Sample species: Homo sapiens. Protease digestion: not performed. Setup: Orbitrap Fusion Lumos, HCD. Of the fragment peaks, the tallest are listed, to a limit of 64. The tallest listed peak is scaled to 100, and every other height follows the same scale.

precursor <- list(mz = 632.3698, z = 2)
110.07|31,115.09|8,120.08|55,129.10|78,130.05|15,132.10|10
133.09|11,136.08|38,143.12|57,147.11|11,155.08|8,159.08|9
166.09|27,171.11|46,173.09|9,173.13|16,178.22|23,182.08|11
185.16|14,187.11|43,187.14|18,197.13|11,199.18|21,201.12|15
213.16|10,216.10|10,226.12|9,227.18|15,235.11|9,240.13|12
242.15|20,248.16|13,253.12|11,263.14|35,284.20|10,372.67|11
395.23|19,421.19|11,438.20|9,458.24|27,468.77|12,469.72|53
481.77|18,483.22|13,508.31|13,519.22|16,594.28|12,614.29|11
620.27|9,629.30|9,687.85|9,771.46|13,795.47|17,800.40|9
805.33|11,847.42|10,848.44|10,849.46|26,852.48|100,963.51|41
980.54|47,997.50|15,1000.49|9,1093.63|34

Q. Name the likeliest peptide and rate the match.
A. AVLQGSSLLFTK
P(correct): 99%

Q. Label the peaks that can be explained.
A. y1 (147.11), y2 (248.16), y3 (395.23), y4 (508.31), y7 (795.47), y8 (852.48), y9 (980.54), y10 (1093.63), b2 (171.11), b3 (284.20), y1-H2O (129.10), y9-NH3 (963.51), y9-H2O²⁺ (481.77), a2 (143.12), imm(F) (120.08)

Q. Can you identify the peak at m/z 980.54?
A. m/z 980.54 is labelled y9, which refers to the last 9 residues (QGSSLLFTK), charge 1+.

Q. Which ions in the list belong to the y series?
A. y1, y2, y3, y4, y7, y8, y9 and y10.